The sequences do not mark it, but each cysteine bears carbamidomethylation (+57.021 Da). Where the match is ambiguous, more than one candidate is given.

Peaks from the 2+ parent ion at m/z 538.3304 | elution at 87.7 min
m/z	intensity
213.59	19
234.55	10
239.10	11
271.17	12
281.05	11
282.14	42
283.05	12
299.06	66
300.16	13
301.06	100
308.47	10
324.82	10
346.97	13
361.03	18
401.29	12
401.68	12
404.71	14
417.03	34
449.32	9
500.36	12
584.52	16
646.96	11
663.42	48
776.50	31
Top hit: EK(+42.01)IYVLLR (98%)
Calculated monoisotopic mass: 1074.6437 Da; Precursor mass error: +2.3 ppm; Backbone bonds with an ion: 4 of 7; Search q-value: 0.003; Protein: Enhancer of rudimentary homolog (ERH, P84090); Location: 89-96; Taxon: Homo sapiens; Measured neutral mass: 1074.646 Da
Annotation: 663.42 y5; 282.14 b2-H2O; 776.50 y6; 300.16 b2; 401.29 y3; 500.36 y4; 271.17 y2-NH3

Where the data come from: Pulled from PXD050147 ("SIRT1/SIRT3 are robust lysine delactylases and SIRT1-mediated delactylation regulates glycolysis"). Taxon: Homo sapiens. HepG2 cell lysates were digested in solution with trypsin. Peptides were enriched with pan anti-Kla or pan anti-Kac antibody beads in NETN buffer, eluted with 0.1% TFA, and analysed label-free on a Q Exactive HF. Sample conditions: strain: HepG2; material: cells; health: hepatoblastoma; genotype: wild type; extract: lysine acetylation peptide enrichment (pan anti-Kac). Digestion was done with trypsin. Spectra were acquired by HCD fragmentation; the instrument was Q Exactive HF.